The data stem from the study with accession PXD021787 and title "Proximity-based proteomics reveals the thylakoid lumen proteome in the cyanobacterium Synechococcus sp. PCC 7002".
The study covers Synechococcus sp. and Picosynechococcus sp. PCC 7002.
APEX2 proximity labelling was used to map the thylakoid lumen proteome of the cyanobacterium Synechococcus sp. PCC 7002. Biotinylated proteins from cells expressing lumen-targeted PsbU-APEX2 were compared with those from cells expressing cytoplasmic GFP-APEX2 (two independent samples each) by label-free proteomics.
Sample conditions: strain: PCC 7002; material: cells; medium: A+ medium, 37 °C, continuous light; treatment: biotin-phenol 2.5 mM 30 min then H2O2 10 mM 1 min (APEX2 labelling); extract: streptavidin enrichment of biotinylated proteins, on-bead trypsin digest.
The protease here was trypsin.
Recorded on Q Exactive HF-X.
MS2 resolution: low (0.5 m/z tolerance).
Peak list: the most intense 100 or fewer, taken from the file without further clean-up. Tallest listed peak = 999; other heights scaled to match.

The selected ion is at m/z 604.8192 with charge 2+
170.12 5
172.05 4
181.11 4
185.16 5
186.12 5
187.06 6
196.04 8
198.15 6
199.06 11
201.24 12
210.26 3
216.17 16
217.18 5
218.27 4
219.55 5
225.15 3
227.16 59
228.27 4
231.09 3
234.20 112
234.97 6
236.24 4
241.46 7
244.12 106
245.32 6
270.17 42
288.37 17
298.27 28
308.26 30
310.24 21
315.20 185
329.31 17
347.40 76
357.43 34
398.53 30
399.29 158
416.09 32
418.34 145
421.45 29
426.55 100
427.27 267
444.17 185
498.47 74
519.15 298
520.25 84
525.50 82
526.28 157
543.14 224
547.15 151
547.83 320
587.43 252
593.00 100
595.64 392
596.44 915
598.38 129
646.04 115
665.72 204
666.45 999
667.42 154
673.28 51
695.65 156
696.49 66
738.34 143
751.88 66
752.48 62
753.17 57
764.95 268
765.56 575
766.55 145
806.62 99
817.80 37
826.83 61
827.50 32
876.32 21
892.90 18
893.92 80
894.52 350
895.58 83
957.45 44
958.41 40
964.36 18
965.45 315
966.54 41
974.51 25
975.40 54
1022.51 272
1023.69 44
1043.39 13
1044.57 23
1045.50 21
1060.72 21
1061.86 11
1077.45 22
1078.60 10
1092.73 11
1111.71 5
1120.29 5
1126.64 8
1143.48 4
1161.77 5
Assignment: WGAEVFTALSK
Posterior probability: 99%
Alternatives: none
Modifications: none; Calculated monoisotopic mass: 1207.6237 Da; Error: +0.1 ppm; Share of listed intensity explained: 50%; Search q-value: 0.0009; From protein: Enolase (eno, B1XLD0); Residues: 186-196; Observed mass: 1207.624 Da
Matched peaks: [(234.20, "y2"), (244.12, "b2"), (315.20, "b3"), (347.40, "y3"), (416.09, "a4"), (418.34, "y4"), (444.17, "b4"), (519.15, "y5"), (520.25, "y5 isotope"), (543.14, "b5"), (595.64, "precursor-H2O^2+"), (666.45, "y6"), (667.42, "y6 isotope"), (765.56, "y7"), (766.55, "y7 isotope"), (894.52, "y8"), (895.58, "y8 isotope"), (957.45, "b9-H2O"), (965.45, "y9"), (966.54, "y9 isotope"), (975.40, "b9"), (1022.51, "y10"), (1023.69, "y10 isotope"), (1044.57, "b10-H2O")]